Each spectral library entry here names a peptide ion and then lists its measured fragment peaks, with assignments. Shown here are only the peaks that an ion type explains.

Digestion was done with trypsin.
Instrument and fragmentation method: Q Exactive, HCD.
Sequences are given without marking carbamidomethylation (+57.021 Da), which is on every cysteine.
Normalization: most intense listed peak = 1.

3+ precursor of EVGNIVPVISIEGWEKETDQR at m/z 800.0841
```
169.134 <0.28> (int(VP-CO))
172.072 <0.29> (int(GN))
175.119 <0.14> (y(1))
197.128 <0.46> (int(VP))
201.123 <0.70> (a(2))
211.108 <0.23> (b(2)-H2O)
229.118 <0.17> (b(2))
285.155 <0.35> (int(GNI))
296.197 <0.11> (int(VPV))
303.178 <1.00> (y(2))
310.213 <0.19> (int(IVP))
369.177 <0.14> (int(EKE-H2O))
382.172 <0.27> (b(4)-H2O)
383.156 <0.12> (b(4)-NH3)
384.225 <0.09> (int(VGNI))
387.187 <0.14> (int(EKE))
397.245 <0.14> (int(PVIS))
400.182 <0.13> (b(4))
495.256 <0.46> (b(5)-H2O)
513.267 <0.12> (b(5))
519.253 <0.09> (y(4))
648.295 <0.09> (y(5))
739.349 <0.10> (y(12) 2+)
776.390 <0.13> (y(6))
795.892 <0.18> (y(13) 2+)
893.952 <0.79> (y(15) 2+)
905.432 <0.13> (y(7))
943.487 <0.23> (y(16) 2+)
943.988 <0.31> (y(16) 2+ 13C)
1091.512 <0.09> (y(8))
1148.533 <0.36> (y(9))
1277.576 <0.32> (y(10))
1390.660 <0.12> (y(11))
1477.692 <0.36> (y(12))
1590.776 <0.13> (y(13))
1786.897 <0.25> (y(15))
```
How sure: 99%

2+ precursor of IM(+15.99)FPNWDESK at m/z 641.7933
```
102.055 <0.22> (imm. E)
120.081 <0.33> (imm. F)
129.102 <0.54> (y(1)-H2O)
130.086 <0.19> (y(1)-NH3)
147.113 <0.31> (y(1))
159.092 <0.08> (imm. W)
197.128 <0.38> (b(2)-CH4SO)
234.145 <0.23> (y(2))
261.126 <1.00> (b(2))
344.197 <0.11> (b(3)-CH4SO)
345.177 <0.11> (y(3)-H2O)
363.187 <0.09> (y(3))
408.195 <0.11> (b(3))
438.198 <0.10> (y(7) 2+)
478.214 <0.12> (y(4))
513.208 <0.14> (int(PNWD))
664.293 <0.18> (y(5))
778.336 <0.16> (y(6))
875.388 <0.88> (y(7))
1022.457 <0.64> (y(8))
```
How sure: 99%

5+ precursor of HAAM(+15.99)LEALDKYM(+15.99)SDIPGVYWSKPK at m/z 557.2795
```
201.087 <0.64> (int(EA))
209.103 <0.33> (b(2))
214.091 <0.22> (b(4) 2+)
215.139 <0.07> (int(LE-CO))
216.134 <0.14> (int(SK))
226.155 <0.22> (y(2)-H2O)
243.134 <0.10> (int(LE))
244.128 <0.06> (int(DK))
244.165 <0.36> (y(2))
254.150 <0.20> (int(PGV))
262.130 <0.21> (b(3)-H2O)
280.140 <0.55> (b(3))
322.155 <0.06> (int(YW-CO))
335.155 <0.07> (b(6) 2+)
350.150 <0.09> (int(YW))
363.178 <0.06> (b(4)-CH4SO)
372.260 <0.09> (y(3))
402.214 <0.07> (int(WSK))
404.721 <0.09> (y(6) 2+)
417.214 <0.06> (int(PGVY))
427.176 <1.00> (b(4))
428.251 <0.09> (int(ALDK))
459.293 <0.25> (y(4))
476.261 <0.06> (b(5)-CH4SO)
512.266 <0.14> (a(5))
531.293 <0.61> (y(9) 2+)
540.260 <0.47> (b(5))
645.372 <0.32> (y(5))
669.302 <0.13> (b(6))
740.339 <0.08> (b(7))
804.855 <0.09> (b(14) 2+)
808.435 <0.36> (y(6))
907.506 <0.06> (y(7))
964.525 <0.17> (y(8))
1061.578 <0.43> (y(9))
```
How sure: 99%

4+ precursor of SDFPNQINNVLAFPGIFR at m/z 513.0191
```
155.081 <0.10> (int(PG))
158.092 <0.06> (y(1)-NH3)
175.071 <0.07> (a(2))
175.119 <0.17> (y(1))
185.128 <0.03> (int(LA))
185.165 <0.14> (int(VL-CO))
203.066 <0.14> (b(2))
212.103 <0.16> (int(PN))
213.160 <0.08> (int(VL))
228.134 <0.05> (int(IN))
229.093 <0.19> (int(NN))
268.165 <0.12> (int(PGI))
295.176 <0.46> (y(5) 2+)
305.160 <0.10> (y(2)-NH3)
322.187 <0.12> (y(2))
328.162 <0.10> (int(NNV))
340.161 <0.22> (int(PNQ))
350.134 <0.09> (b(3))
435.272 <0.09> (y(3))
447.188 <0.05> (b(4))
453.245 <0.08> (int(PNQI))
492.292 <0.51> (y(4))
572.316 <0.12> (y(5)-NH3)
589.345 <1.00> (y(5))
681.331 <0.09> (int(PNQINN))
689.288 <0.12> (b(6))
736.413 <0.21> (y(6))
807.449 <0.29> (y(7))
920.533 <0.25> (y(8))
1129.524 <0.05> (b(10))
```
How sure: 99%

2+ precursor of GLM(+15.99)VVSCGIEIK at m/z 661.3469
```
102.055 <0.15> (imm. E)
129.102 <1.00> (y(1)-H2O)
130.086 <0.16> (y(1)-NH3)
143.118 <0.71> (a(2))
147.113 <0.34> (y(1))
171.113 <0.48> (b(2))
219.116 <0.52> (int(M(+15.99)V-CO))
242.186 <0.07> (y(2)-H2O)
247.111 <0.27> (int(M(+15.99)V))
254.150 <0.14> (b(3)-CH4SO)
260.197 <0.22> (y(2))
300.155 <0.06> (int(GIE))
305.091 <0.09> (int(SCG))
318.148 <0.90> (b(3))
346.179 <0.14> (int(M(+15.99)VV))
371.229 <0.18> (y(3)-H2O)
389.241 <0.13> (y(3))
417.217 <0.25> (b(4))
418.177 <0.07> (int(SCGI))
460.186 <0.07> (int(CGIE))
559.346 <0.12> (y(5))
719.375 <0.15> (y(6))
806.407 <0.77> (y(7))
905.476 <0.66> (y(8))
1004.545 <0.38> (y(9))
```
How sure: 99%